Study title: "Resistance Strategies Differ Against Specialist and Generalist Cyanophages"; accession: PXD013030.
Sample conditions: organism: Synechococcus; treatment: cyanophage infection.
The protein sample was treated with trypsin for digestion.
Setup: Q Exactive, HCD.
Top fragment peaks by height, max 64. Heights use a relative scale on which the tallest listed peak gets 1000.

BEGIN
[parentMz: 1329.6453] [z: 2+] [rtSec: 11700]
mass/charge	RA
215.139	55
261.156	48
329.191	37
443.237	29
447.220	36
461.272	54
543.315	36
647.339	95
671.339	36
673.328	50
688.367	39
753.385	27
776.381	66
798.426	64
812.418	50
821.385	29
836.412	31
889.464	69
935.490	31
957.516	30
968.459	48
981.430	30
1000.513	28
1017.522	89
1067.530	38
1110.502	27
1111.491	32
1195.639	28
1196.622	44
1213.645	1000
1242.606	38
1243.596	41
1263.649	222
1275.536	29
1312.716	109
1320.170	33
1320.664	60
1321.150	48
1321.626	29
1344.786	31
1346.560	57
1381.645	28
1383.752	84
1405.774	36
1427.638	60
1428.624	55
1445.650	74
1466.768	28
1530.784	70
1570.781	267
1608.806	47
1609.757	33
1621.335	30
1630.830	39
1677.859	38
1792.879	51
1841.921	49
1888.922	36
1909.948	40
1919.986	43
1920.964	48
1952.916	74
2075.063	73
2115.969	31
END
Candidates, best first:
* TLINTYC[+57.0215]DFM[+15.9949]AVPVQLEGETVNK	very high
Molecular formula: C116H184N28O39S2
Precursor mass error: +1.6 ppm
Bond coverage: 15 of 22
Residues the ladder does not order: T1-L2, I3-T5, P13-V14, G18-E19, T20-V21, N22-K23
Annotated peaks: 215.139 [b(2)+], 261.156 [y(2)+], 461.272 [y(4)+], 543.315 [b(5)+], 647.339 [y(6)+], 688.367 [b(6)-H2O+], 776.381 [y(7)+], 889.464 [y(8)+], 981.430 [b(8)+], 1017.522 [y(9)+], 1110.502 [b(9)-H2O+], 1111.491 [b(9)-NH3+], 1195.639 [y(11)-H2O+], 1196.622 [y(11)-NH3+], 1213.645 [y(11)+], 1275.536 [b(10)+], 1312.716 [y(12)+], 1381.645 [b(12)-CH4SO+], 1383.752 [y(13)+], 1427.638 [b(12)-H2O+], 1428.624 [b(12)-NH3+], 1445.650 [b(12)+], 1530.784 [y(14)+], 1677.859 [y(15)+], 1792.879 [y(16)+], 1888.922 [y(17)-CH4SO+], 1952.916 [y(17)+], 2115.969 [y(18)+]